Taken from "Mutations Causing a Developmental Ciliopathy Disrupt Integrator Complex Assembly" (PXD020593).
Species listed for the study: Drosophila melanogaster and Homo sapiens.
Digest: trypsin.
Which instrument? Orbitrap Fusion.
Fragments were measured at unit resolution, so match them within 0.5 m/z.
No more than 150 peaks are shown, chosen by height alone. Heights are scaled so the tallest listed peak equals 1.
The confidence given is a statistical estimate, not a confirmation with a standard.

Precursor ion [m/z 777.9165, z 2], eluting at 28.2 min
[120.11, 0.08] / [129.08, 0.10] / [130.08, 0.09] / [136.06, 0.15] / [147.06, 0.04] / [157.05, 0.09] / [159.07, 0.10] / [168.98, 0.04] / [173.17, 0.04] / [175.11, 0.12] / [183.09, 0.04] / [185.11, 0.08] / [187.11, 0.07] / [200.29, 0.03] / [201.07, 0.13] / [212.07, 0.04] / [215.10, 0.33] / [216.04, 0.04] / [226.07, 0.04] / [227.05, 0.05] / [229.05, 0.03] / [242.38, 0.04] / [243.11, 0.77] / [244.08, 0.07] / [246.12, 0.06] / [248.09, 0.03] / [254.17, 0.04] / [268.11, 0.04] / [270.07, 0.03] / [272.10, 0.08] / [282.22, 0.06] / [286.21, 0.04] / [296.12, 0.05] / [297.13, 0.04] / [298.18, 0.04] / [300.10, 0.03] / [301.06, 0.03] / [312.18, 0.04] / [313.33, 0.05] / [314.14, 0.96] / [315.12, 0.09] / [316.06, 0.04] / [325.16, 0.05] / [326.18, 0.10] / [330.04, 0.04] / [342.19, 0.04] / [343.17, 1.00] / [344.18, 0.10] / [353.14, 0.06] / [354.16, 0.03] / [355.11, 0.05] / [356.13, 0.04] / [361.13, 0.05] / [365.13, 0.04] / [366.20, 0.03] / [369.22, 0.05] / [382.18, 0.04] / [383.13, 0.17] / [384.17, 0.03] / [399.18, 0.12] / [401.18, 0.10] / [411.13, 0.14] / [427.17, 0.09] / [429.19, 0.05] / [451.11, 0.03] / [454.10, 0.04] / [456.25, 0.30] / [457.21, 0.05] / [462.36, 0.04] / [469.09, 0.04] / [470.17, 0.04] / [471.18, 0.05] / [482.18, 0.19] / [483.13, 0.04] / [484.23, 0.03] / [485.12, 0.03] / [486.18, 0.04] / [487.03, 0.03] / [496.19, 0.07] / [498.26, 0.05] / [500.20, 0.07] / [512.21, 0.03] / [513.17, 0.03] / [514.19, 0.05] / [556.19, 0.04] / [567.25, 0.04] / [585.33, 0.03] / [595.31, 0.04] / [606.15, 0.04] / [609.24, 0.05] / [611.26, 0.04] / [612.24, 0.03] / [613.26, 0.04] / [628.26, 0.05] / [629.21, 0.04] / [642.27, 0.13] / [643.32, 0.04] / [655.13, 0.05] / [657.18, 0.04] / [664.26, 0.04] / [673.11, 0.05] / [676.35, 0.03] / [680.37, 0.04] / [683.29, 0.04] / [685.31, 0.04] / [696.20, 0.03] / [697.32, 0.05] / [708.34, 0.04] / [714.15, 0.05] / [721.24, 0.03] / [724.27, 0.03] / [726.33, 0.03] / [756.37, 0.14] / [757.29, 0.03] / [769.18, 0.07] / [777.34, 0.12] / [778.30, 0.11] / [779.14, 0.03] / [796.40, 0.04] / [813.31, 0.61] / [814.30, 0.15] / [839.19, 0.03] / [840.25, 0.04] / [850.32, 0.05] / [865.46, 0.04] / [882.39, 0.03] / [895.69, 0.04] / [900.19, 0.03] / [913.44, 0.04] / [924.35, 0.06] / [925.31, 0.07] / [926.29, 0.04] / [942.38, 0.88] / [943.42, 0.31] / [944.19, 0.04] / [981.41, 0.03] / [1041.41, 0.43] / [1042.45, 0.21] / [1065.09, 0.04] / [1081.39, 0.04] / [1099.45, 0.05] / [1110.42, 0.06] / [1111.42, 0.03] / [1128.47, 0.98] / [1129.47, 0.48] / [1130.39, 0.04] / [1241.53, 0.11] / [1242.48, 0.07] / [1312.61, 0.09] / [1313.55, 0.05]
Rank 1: LEALSVEGNWLPAR
How sure: very strong
Modified residues: none; Chemical formula: C70H111N19O21; Monoisotopic mass: 1553.8202 Da; Error: -1.1 ppm; Intensity explained: 63%; Backbone bonds with an ion: 12 of 13; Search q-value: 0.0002; Protein's organism: Drosophila melanogaster
Ions assigned:
| m/z | ion |
|---|---|
| 157.05 | y1-H2O |
| 159.07 | imm W |
| 175.11 | y1 |
| 215.10 | a2 |
| 229.05 | y2-NH3 |
| 243.11 | b2 |
| 246.12 | y2 |
| 296.12 | b3-H2O |
| 314.14 | b3 |
| 325.16 | y3-H2O |
| 326.18 | y3-NH3 |
| 343.17 | y3 |
| 399.18 | a4 |
| 427.17 | b4 |
| 456.25 | y4 |
| 457.21 | y4 isotope |
| 486.18 | a5 |
| 496.19 | b5-H2O |
| 514.19 | b5 |
| 585.33 | a6 |
| 595.31 | b6-H2O |
| 613.26 | b6 |
| 642.27 | y5 |
| 643.32 | y5 isotope |
| 724.27 | b7-H2O |
| 756.37 | y6 |
| 757.29 | y6 isotope |
| 813.31 | y7 |
| 814.30 | y7 isotope |
| 913.44 | b9 |
| 924.35 | y8-H2O |
| 942.38 | y8 |
| 943.42 | y8 isotope |
| 1041.41 | y9 |
| 1042.45 | y9 isotope |
| 1099.45 | b10 |
| 1128.47 | y10 |
| 1129.47 | y10 isotope |
| 1241.53 | y11 |
| 1242.48 | y11 isotope |
| 1312.61 | y12 |
| 1313.55 | y12 isotope |